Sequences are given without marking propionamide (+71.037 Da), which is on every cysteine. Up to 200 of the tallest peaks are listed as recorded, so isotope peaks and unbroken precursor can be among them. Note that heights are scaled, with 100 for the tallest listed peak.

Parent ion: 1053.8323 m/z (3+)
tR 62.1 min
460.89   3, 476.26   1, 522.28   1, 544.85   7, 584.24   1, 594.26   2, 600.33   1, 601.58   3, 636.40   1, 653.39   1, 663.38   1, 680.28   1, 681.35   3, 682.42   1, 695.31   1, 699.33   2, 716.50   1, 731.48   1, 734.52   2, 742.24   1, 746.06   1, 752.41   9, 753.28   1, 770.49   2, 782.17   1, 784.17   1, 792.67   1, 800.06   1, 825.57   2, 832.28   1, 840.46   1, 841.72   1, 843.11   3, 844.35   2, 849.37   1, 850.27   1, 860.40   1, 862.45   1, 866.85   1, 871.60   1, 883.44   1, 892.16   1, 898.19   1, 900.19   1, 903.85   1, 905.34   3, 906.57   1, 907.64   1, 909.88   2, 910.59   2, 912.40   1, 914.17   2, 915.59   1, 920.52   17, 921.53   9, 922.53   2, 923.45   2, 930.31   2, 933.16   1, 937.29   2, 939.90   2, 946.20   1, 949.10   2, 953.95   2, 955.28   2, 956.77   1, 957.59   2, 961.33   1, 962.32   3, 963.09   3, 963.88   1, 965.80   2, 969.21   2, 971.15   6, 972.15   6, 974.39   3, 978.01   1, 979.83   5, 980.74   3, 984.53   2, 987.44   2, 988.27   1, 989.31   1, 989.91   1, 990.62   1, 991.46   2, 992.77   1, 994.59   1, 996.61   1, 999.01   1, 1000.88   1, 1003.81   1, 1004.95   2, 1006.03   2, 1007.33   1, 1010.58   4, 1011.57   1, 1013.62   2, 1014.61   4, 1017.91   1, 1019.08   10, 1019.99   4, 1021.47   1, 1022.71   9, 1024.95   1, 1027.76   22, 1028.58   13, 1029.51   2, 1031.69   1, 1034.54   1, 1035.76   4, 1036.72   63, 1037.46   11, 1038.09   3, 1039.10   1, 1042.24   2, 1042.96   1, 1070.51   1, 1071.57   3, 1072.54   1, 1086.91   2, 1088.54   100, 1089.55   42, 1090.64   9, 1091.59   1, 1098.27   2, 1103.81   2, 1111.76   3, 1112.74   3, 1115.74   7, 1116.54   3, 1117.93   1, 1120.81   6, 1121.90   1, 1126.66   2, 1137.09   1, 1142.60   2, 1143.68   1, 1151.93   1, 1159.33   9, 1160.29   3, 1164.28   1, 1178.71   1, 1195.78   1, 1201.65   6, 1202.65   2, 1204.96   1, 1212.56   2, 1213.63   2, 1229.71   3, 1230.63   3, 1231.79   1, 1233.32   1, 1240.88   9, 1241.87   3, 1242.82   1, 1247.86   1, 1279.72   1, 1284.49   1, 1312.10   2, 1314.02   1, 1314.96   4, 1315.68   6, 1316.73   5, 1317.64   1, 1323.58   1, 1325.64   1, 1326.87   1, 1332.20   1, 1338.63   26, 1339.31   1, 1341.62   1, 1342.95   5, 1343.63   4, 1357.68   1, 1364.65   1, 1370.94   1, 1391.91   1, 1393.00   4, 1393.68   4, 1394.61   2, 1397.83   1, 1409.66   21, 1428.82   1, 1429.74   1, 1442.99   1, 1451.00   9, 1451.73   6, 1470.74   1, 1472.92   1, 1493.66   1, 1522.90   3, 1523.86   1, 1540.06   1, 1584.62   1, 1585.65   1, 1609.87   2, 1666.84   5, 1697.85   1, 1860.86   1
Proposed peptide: MQDTGFYSGPEQKDFLNLPAPAASGQSFR - 99%
Calculated monoisotopic mass: 3158.4767 Da; Error: -0.5 ppm; Matched intensity: 47%; Backbone bonds with an ion: 12 of 28
What each peak is: y9^2+ at 460.89, y11^2+ at 544.85, y6 at 681.35, y6 M+1 at 682.42, y7 at 752.41, y7 M+1 at 753.28, y9 at 920.52, y9 M+1 at 921.53, b8 at 930.31, y10 at 991.46, b18-H2O^2+ at 1027.76, b18^2+ at 1036.72, y11-NH3 at 1071.57, y11-NH3 M+1 at 1072.54, y11 at 1088.54, y11 M+1 at 1089.55, y21^2+ at 1115.74, y22^2+ at 1159.33, y12 at 1201.65, y12 M+1 at 1202.65, y23^2+ at 1240.88, b25^2+ at 1312.10, y13 at 1315.68, y13 M+1 at 1316.73, y27^2+ at 1451.00, b13-H2O at 1451.73

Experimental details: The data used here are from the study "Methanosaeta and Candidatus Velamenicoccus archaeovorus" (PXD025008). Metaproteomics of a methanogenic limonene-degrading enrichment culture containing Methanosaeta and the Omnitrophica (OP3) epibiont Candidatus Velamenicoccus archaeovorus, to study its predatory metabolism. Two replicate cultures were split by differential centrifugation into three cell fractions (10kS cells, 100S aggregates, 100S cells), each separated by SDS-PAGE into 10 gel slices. Sample details: run type: fraction series; organism: Methanosaeta and Candidatus Velamenicoccus archaeovorus (enrichment culture); material: cells; medium: methanogenic medium with limonene as carbon source; fraction: gel slice 10. The protein sample was treated with trypsin for digestion. The mass spectrometer used was LTQ Orbitrap Velos, with CID as the fragmentation method. Expect fragment mass errors of up to 0.5 m/z.